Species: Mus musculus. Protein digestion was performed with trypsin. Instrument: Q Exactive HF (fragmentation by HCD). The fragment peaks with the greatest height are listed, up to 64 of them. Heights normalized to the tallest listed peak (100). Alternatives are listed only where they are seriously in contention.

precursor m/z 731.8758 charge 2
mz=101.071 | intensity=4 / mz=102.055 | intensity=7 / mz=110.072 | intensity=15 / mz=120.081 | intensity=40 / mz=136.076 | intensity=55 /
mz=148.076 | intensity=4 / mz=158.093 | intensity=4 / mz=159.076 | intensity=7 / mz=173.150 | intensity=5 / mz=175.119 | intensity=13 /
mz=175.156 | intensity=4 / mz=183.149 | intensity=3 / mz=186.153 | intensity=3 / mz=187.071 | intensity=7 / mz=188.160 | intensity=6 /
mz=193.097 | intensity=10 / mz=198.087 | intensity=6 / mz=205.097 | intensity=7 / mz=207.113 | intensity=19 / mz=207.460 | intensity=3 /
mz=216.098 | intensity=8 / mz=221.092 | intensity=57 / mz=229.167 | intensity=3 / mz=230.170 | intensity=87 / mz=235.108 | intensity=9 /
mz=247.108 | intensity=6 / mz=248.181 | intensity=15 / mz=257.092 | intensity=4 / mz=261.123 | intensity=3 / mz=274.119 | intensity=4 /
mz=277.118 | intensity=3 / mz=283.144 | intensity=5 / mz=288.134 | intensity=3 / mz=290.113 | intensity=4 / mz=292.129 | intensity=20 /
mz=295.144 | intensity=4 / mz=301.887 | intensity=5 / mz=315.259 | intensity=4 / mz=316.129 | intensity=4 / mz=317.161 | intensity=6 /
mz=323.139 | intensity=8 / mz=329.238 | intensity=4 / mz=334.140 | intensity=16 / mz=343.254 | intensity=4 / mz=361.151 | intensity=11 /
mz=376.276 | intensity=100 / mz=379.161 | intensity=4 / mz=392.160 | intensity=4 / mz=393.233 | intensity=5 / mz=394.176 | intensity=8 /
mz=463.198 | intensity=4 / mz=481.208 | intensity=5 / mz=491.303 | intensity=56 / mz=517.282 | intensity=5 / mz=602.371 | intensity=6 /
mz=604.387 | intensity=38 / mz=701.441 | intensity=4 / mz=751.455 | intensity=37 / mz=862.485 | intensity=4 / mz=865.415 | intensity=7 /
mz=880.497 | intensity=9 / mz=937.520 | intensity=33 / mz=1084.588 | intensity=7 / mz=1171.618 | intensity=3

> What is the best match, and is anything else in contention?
{"YGASFGEFIDK(tmt)": "very high"}

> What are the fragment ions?
376.28,y1+
491.30,y2+
604.39,y3+
751.46,y4+
880.50,y5+
937.52,y6+
1084.59,y7+
1171.62,y8+
221.09,b2+
292.13,b3+
379.16,b4+
862.49,y5-H2O+
274.12,b3-H2O+
361.15,b4-H2O+
193.10,a2+
159.08,internal AS
187.07,internal GE
198.09,internal GAS-H2O
205.10,internal FG
207.11,internal SF-CO
216.10,internal GAS
235.11,internal SF
277.12,internal EF
316.13,internal FGE-H2O
334.14,internal FGE
481.21,internal FGEF
102.06,immonium E
120.08,immonium F
136.08,immonium Y
230.17,whole tag

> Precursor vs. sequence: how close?
The calculated m/z is 731.8744, so the error is +1.9 ppm.

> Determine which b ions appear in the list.
b2, b3 and b4.

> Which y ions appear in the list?
y1, y2, y3, y4, y5, y6, y7 and y8.